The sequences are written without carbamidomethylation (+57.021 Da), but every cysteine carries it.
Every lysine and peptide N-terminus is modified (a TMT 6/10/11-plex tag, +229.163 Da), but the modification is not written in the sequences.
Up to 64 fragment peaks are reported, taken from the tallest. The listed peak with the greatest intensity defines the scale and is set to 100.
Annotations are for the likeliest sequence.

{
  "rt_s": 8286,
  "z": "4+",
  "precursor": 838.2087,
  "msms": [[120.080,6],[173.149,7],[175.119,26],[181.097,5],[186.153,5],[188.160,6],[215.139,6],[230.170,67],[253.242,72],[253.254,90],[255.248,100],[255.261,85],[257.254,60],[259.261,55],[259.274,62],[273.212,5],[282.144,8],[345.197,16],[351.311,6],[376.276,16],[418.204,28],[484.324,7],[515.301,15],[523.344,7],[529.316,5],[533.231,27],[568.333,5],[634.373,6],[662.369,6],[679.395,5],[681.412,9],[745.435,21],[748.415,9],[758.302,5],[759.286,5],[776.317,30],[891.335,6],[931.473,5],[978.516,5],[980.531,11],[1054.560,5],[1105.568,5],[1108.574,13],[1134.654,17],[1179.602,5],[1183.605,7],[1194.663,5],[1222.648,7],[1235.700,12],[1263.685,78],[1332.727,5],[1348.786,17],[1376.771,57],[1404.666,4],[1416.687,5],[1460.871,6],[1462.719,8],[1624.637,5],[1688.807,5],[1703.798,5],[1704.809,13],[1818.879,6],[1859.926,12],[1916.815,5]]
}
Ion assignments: 120.080 = imm(F), 175.119 = y1, 230.170 = cleaved tag, 345.197 = b1, 418.204 = y3, 515.301 = b3, 533.231 = y4, 634.373 = a4, 662.369 = b4, 745.435 = b9 2+, 758.302 = y6-H2O, 759.286 = y6-NH3, 776.317 = y6, 891.335 = y7, 978.516 = y15-H2O 2+, 1108.574 = y17 2+, 1134.654 = b6, 1235.700 = a7, 1263.685 = b7, 1348.786 = a8, 1376.771 = b8, 1462.719 = y10
Match: DGLFKDEIIPTTVTIKDQDDNER
Estimated probability: 0.99
Precursor mass error: +1.1 ppm | Share of listed intensity explained: 38% | Cleavages seen: 13 of 22 | Precursor neutral mass: 3348.806 Da

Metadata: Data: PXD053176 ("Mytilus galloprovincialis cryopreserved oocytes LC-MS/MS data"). Species sampled: Mytilus galloprovincialis. Conditions of this sample: material: oocytes; multiplexed conditions: seawater control, DMSO 1.5 M, ethylene glycol 1.5 M, each cryoprotectant with flash freezing or monitored slow freezing; fraction: 4. The sample was digested using trypsin. The instrument was LTQ Orbitrap Elite.